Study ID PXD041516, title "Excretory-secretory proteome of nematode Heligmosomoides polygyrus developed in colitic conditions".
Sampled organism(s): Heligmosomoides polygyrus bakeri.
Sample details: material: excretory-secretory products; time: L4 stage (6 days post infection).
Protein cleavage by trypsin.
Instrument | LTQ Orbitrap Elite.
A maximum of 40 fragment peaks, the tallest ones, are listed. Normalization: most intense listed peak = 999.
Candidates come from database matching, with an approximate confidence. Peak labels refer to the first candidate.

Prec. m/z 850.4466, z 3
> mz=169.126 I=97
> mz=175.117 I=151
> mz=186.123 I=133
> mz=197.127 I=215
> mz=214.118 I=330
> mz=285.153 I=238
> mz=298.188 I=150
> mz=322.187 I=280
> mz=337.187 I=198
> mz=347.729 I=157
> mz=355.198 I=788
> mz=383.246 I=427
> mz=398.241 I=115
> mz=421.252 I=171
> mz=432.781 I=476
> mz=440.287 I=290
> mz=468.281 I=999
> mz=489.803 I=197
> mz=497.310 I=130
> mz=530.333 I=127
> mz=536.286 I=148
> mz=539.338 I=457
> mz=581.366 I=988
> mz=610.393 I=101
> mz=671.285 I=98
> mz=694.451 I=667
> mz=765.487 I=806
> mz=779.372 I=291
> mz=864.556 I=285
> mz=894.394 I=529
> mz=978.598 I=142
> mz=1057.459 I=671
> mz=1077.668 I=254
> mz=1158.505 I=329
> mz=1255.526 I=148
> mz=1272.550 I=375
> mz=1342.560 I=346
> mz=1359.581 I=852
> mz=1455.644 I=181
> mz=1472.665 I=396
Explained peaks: 468.28: b5; 581.37: b6; 1359.58: y11; 765.49: b8; 355.20: b4; 1057.46: y8; 694.45: b7; 894.39: y7; 1472.67: y12; 1272.55: y10; 1342.56: y11-NH3; 214.12: VN internal; 1158.51: y9; 779.37: y6; 440.29: a5; 864.56: b9; 322.19: y2; 1077.67: b11; 197.13: b2; 337.19: b4-H2O; 1455.64: y12-NH3; 421.25: y3; 175.12: y1; 536.29: y4; 1255.53: y10-NH3; 978.60: b10; 186.12: VN-CO internal; 398.24: LAVN internal; 671.29: y11-H2O++
Peptide candidates:
* (+26)-LGTGLLLAVNVLSNTYDNEDVFR | more likely than not, 80%
Precursor neutral mass: 2548.318 Da